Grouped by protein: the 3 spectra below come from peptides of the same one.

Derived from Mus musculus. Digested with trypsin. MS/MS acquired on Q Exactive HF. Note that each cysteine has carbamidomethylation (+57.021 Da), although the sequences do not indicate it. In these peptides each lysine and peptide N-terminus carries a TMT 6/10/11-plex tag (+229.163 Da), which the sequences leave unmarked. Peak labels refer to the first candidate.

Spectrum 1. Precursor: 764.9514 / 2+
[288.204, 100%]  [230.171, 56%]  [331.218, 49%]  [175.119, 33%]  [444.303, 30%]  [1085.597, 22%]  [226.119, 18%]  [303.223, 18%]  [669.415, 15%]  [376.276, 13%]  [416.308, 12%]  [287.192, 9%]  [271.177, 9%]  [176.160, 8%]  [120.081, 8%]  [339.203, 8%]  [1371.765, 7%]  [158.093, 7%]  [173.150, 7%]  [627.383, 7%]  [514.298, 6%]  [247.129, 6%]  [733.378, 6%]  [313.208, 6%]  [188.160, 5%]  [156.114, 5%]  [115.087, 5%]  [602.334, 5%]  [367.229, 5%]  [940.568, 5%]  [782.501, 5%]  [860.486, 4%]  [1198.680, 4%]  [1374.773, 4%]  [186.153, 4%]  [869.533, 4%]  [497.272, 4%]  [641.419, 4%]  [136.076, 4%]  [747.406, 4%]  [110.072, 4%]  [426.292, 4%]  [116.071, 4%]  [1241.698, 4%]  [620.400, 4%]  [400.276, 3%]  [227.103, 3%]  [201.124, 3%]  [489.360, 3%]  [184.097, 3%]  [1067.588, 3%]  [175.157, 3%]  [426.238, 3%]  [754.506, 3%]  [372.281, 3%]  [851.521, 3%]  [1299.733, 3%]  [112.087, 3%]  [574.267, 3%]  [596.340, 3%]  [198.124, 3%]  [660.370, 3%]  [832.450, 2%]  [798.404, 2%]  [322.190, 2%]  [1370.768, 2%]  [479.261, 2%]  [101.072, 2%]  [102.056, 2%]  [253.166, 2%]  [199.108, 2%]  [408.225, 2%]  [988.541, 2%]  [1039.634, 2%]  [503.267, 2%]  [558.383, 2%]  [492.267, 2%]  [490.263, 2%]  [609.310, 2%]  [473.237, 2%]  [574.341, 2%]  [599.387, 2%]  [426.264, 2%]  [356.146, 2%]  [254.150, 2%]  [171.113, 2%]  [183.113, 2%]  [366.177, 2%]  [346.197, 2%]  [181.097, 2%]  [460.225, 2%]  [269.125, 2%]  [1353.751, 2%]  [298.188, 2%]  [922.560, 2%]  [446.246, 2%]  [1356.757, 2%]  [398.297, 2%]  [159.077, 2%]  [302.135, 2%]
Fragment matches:
  101.072 imm Q
  112.087 imm R-NH3
  158.093 y1-NH3
  159.077 internal-SA
  171.113 internal-AV
  175.119 y1
  183.113 internal-LS-H2O
  198.124 internal-PQ-CO
  201.124 internal-LS
  226.119 internal-PQ
  230.171 whole tag
  271.177 y2-NH3
  288.204 y2
  302.135 internal-VSD
  303.223 a1
  331.218 b1
  339.203 internal-LPQ
  416.308 a2
  426.238 internal-PQLS
  426.292 b2-H2O
  444.303 b2
  473.237 y4-NH3
  490.263 y4
  497.272 internal-PQLSA
  596.340 internal-PQLSAV
  641.419 a4
  660.370 y6
  669.415 b4
  747.406 y7
  754.506 a5
  782.501 b5
  851.521 b6-H2O
  860.486 y8
  869.533 b6
  922.560 b7-H2O
  940.568 b7
  988.541 y9
  1039.634 b8
  1067.588 y10-H2O
  1085.597 y10
  1198.680 y11
  1241.698 b10
Sequence: TLPQLSAVSDIR 99%

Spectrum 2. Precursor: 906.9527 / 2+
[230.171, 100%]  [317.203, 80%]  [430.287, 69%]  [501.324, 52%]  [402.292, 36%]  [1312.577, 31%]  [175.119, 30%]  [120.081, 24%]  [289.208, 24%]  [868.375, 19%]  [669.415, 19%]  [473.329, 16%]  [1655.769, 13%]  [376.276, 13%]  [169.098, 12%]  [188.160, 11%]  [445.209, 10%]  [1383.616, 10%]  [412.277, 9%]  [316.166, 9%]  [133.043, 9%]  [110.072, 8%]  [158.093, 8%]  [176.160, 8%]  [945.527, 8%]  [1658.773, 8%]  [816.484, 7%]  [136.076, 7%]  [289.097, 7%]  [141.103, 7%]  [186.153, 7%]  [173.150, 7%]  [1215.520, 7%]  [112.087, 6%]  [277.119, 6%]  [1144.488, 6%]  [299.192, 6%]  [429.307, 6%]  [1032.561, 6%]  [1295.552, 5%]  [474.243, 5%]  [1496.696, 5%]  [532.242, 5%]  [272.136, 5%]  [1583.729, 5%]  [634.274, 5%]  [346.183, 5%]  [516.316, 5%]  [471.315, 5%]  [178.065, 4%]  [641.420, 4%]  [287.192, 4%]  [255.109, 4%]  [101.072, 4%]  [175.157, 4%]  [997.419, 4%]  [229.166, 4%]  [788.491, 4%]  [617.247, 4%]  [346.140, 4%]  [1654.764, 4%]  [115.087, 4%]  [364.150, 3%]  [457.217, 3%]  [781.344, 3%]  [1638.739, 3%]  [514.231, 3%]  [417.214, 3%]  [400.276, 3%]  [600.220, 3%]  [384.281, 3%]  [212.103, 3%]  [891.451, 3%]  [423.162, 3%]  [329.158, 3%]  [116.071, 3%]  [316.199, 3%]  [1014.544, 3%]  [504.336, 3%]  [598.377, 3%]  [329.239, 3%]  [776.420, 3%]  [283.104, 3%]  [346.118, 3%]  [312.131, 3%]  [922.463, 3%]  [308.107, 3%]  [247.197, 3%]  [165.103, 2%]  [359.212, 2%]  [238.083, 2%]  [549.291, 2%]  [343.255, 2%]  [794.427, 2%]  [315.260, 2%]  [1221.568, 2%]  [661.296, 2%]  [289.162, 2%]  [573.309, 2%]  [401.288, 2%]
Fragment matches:
  101.072 imm Q
  112.087 imm R-NH3
  120.081 imm F
  133.043 imm C(cam)
  141.103 internal-AP-CO
  158.093 y1-NH3
  169.098 internal-AP
  175.119 y1
  230.171 whole tag
  272.136 y2-NH3
  277.119 internal-FE
  289.097 internal-CQ
  289.162 y2
  289.208 a1
  308.107 internal-FC
  316.166 internal-PAF
  317.203 b1
  329.158 y3-NH3
  346.118 internal-CQG
  346.140 internal-FES-H2O
  346.183 y3
  364.150 internal-FES
  402.292 a2
  412.277 b2-H2O
  430.287 b2
  445.209 internal-PAFE
  457.217 y4-NH3
  473.329 a3
  474.243 y4
  501.324 b3
  532.242 internal-PAFES
  598.377 b4
  617.247 y5-NH3
  634.274 y5
  641.420 a5
  669.415 b5
  781.344 y6
  788.491 a6
  816.484 b6
  868.375 y7
  945.527 b7
  997.419 y8
  1014.544 b8-H2O
  1032.561 b8
  1144.488 y9
  1215.520 y10
  1295.552 y11-NH3
  1312.577 y11
  1383.616 y12
  1496.696 y13
Sequence: SLAPAFESFCQGNR 99%

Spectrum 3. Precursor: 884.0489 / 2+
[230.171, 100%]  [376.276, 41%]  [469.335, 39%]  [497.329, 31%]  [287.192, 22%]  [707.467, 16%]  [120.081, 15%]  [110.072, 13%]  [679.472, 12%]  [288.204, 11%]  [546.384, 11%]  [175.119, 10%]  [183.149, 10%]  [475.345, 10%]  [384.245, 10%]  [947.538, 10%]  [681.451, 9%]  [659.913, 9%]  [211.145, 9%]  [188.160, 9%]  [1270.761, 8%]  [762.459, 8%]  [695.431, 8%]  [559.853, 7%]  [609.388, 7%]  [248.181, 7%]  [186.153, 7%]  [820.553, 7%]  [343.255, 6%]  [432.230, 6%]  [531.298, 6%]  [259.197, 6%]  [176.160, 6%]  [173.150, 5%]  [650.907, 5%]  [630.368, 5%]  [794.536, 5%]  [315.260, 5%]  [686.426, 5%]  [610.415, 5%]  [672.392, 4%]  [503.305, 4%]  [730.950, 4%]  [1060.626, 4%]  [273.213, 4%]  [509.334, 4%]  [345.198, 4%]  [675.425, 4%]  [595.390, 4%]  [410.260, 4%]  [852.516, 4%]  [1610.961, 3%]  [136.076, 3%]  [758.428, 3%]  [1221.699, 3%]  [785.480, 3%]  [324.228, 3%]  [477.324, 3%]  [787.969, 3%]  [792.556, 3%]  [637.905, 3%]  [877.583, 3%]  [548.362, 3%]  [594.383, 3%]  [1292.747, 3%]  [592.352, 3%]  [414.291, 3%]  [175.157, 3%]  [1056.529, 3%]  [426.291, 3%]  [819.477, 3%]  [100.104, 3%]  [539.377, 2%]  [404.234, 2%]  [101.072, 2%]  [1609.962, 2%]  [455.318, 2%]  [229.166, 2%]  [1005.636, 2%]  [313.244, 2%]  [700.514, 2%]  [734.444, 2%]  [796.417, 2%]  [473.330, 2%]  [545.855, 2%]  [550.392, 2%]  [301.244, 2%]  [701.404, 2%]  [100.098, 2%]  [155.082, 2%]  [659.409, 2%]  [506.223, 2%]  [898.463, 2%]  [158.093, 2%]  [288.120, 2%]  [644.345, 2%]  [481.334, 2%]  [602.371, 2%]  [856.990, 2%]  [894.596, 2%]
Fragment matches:
  101.072 imm Q
  230.171 whole tag
  259.197 a1
  287.192 b1
  288.120 internal-SEA
  324.228 internal-LPL
  376.276 y1
  384.245 b2
  469.335 a3
  475.345 y2
  497.329 b3
  546.384 y3
  594.383 b4
  675.425 y4
  679.472 a5
  707.467 b5
  762.459 y5
  792.556 a6
  820.553 b6
  947.538 y7
  1005.636 b8
  1060.626 y8
  1221.699 b10
  1270.761 y10
  1292.747 b11
Sequence: GPLPLLGQSEAVK 99%

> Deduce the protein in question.
D-glutamate cyclase, mitochondrial (Dglucy, Q8BH86).

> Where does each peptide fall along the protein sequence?
SLAPAFESFCQGNR (45-58), GPLPLLGQSEAVK (59-71), TLPQLSAVSDIR (72-83).

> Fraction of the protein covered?
They account for 39 of the protein's 617 residues (6%).